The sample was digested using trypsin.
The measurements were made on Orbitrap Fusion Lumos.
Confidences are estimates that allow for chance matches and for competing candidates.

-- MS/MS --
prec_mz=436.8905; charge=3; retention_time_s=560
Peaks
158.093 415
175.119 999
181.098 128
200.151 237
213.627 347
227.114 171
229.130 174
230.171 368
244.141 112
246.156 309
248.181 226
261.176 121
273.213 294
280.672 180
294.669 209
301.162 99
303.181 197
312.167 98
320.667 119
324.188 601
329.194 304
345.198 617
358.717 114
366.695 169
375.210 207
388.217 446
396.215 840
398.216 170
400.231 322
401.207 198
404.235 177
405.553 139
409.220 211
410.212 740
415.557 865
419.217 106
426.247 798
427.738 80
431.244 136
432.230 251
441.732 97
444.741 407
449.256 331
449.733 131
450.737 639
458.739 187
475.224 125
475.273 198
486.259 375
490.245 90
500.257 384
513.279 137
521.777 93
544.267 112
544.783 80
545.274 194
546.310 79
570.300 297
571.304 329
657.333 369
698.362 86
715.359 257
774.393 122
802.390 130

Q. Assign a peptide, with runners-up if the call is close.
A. [TMT6plex]-DSRSGSPM[Oxidation]AR
Certainty: 99%

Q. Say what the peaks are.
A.
158.093 y1-NH3
175.119 y1
229.130 y2-NH3
230.171 whole tag
246.156 y2
294.669 b3++
301.162 int. RSG
329.194 y3-CH4SO
345.198 b1
366.695 b5++
401.207 b6-H2O++
404.235 a2
410.212 b6++
415.557 prec-CH4SO+++
426.247 y4-CH4SO
432.230 b2
449.733 b7-H2O++
458.739 b7++
490.245 y4
513.279 y5-CH4SO
570.300 y6-CH4SO
571.304 b3-NH3
657.333 y7-CH4SO
715.359 b5-NH3
802.390 b6-NH3

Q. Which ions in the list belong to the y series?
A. y1, y2 and y4.

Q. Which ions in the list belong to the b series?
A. b1, b2, b3, b5, b6 and b7.

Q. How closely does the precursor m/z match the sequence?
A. Expected m/z 436.8891; deviation +3.2 ppm.